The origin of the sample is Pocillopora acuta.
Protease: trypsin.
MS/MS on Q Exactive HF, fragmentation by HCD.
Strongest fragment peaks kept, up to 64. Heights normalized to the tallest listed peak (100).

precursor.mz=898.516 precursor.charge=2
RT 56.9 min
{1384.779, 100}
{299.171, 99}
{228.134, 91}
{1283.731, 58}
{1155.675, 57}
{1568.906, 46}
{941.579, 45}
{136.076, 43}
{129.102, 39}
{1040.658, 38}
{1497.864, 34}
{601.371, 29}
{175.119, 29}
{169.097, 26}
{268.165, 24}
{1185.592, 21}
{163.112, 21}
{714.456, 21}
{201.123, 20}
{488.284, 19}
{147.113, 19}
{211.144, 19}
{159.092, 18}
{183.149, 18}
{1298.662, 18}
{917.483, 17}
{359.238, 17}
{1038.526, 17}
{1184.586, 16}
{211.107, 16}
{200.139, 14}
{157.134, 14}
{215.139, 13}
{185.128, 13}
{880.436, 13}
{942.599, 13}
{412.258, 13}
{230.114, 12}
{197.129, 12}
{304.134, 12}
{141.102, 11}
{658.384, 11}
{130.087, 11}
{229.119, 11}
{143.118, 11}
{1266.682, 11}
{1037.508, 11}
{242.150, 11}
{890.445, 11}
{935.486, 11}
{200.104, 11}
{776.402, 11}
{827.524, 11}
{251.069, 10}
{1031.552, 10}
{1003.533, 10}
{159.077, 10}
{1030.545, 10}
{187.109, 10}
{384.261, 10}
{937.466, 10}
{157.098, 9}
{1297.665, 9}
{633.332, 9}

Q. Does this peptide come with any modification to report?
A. Nope.

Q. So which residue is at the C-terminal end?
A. R, arginine.

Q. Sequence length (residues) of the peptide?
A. The peptide is 16 residues long.

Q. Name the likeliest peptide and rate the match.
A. VQALTQDVNLILEALR
Confidence: secure

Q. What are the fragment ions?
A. 157.13 int. AL-CO; 175.12 y1; 185.13 int. AL; 197.13 int. LT-H2O; 200.10 int. QA; 200.14 a2; 211.11 b2-NH3; 215.14 int. LT; 228.13 b2; 230.11 int. TQ; 299.17 b3; 359.24 y3; 384.26 a4; 412.26 b4; 488.28 y4; 601.37 y5; 714.46 y6; 827.52 y7; 941.58 y8; 1040.66 y9; 1155.68 y10; 1283.73 y11; 1384.78 y12; 1497.86 y13; 1568.91 y14

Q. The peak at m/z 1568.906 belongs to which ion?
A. At m/z 1568.906 the ion is y14, which denotes the last 14 residues (ALTQDVNLILEALR), charge 1+.

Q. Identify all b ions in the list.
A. b2, b3 and b4.

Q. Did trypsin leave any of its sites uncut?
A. No site was missed.